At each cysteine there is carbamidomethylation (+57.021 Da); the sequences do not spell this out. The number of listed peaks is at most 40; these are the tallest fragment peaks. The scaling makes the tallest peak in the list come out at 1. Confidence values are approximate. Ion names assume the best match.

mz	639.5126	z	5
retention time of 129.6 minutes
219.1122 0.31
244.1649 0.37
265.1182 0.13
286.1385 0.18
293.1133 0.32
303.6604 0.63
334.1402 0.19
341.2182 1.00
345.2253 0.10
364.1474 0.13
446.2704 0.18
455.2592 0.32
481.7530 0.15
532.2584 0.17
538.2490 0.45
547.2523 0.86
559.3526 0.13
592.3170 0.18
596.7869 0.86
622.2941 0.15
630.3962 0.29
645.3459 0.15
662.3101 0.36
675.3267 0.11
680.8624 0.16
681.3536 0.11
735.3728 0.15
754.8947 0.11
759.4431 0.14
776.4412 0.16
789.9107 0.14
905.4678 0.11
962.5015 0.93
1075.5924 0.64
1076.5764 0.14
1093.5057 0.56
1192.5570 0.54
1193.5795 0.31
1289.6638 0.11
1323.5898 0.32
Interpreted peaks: y2+ +PK at 244.1649, y3+ +P at 341.2182, y4+ +N at 455.2592, y5+ +H at 592.3170, y7+ +AI at 776.4412, y8+ +E at 905.4678, y9+ +G at 962.5015, y9++ at 481.7530, y10+ +L at 1075.5924, y12+ +DV at 1289.6638, y12++ at 645.3459, y13++ +A at 680.8624, y15++ +AF at 789.9107, b5+ at 532.2584, b10+ at 1093.5057, b10++ at 547.2523, b11+ +V at 1192.5570, b11++ at 596.7869, b12+ +M at 1323.5898, b12++ at 662.3101, b10-H2O++ at 538.2490, int. AF at 219.1122, int. YE-CO at 265.1182, int. ADV at 286.1385, int. YE at 293.1133, int. FAD at 334.1402, int. FSE at 364.1474
Possible sequences:
1. SIHGHPTFSEVMYEAFADVLGEAIHNPPK 0.99
Chemical formula: C145H213N37O43S
Precursor error: -2.3 ppm
Share of listed intensity explained: 79%
Bonds covered: 15 of 28
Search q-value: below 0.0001
Protein: Dihydrolipoyl dehydrogenase (lpdA, A0AAX1K1Q3)
Protein's organism: Streptococcus mutans
Residues the ladder does not order: S1-H5, P6-E10, Y13-E14, A15-F16, D18-V19, A23-I24, P28-K29

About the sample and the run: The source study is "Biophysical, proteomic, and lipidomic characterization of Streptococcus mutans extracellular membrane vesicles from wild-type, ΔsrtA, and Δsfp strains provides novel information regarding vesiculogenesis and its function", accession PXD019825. The sample comes from Streptococcus mutans serotype C. Recorded for this sample: material: cytoplasmic membrane; medium: Terleckyj defined medium; genotype: wild type. The sample was digested using trypsin. Analysis was carried out on Q Exactive HF.